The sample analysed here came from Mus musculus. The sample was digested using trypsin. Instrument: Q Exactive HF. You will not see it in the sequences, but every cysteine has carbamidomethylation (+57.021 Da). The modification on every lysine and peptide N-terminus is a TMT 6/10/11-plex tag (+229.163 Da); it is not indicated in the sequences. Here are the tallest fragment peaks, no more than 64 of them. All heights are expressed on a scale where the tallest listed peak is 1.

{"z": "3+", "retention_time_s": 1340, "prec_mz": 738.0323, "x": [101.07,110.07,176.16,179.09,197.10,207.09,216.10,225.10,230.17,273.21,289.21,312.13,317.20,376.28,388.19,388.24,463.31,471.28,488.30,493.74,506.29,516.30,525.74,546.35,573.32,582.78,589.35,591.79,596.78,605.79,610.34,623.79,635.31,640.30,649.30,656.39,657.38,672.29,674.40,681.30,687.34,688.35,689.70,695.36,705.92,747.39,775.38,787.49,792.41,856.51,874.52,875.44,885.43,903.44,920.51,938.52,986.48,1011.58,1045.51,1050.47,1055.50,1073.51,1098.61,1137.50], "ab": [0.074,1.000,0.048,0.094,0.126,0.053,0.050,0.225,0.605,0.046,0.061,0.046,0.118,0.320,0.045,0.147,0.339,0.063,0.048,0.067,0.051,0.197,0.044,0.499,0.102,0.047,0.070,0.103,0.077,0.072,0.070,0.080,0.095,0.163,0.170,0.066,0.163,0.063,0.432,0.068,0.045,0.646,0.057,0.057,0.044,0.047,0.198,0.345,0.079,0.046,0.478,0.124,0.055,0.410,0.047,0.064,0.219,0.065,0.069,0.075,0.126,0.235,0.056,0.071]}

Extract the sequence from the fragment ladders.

Precursor at m/z 738.0323 and 3+, hence neutral mass 2211.075 Da.

The y series goes from the C-terminus, and its starting value is water plus a proton (19.018):
y1 376.28: +357.26 = K(+229.16)
y2 463.31: +87.03 = S
y3 610.34: +147.03 = M(+15.99)
y 938.52: +328.18 = unidentified residues
Gap between the last y ion and the whole peptide (MH+): 1273.56 = unidentified residues

b ions in order from the N-terminus, measured from a proton (1.007):
b1 317.20: +316.19 = S with the terminal +229.16
b2 388.24: +71.04 = A
b3 516.30: +128.06 = Q
b4 573.32: +57.02 = G
b5 688.35: +115.03 = D
b6 775.38: +87.03 = S
b7 903.44: +128.06 = Q
b8 1050.47: +147.03 = M(+15.99)
b9 1137.50: +87.03 = S

The complement of y 938.52 lies 137.07 from b 1137.50: H

Putting the steps together: SAQGDSQM[Oxidation]SH<gap 328.18>M[Oxidation]SK. This is not a full sequence.

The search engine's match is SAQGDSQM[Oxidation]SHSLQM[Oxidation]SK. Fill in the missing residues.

- SLQ: calculated 328.175, observed 328.18
The peptide's calculated mass is 2211.067 Da.

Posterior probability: 0.99
Peak labels:
  110.07 imm(H)
  688.35 b5
  230.17 cleaved tag
  546.35 y3-64
  874.52 y6-64
  674.40 y4-64
  903.44 b7
  787.49 y5-64
  463.31 y2
  376.28 y1
  1073.51 b9-64
  225.10 int SH
  986.48 b8-64
  775.38 b6
  516.30 b3
  388.24 b2
  197.10 int SH-28
  875.44 a7
  317.20 b1
  573.32 b4
  1050.47 b8
  101.07 imm(Q)
  1137.50 b9
  610.34 y3
  681.30 b11^2
  1011.58 y7-64
  938.52 y6
  672.29 b11-18^2
  289.21 a1
  1098.61 y8-64
  885.43 b7-18
  207.09 int SH-18
  216.10 int SQ
  488.30 a3
  920.51 y6-18
  747.39 a6
  312.13 int SHS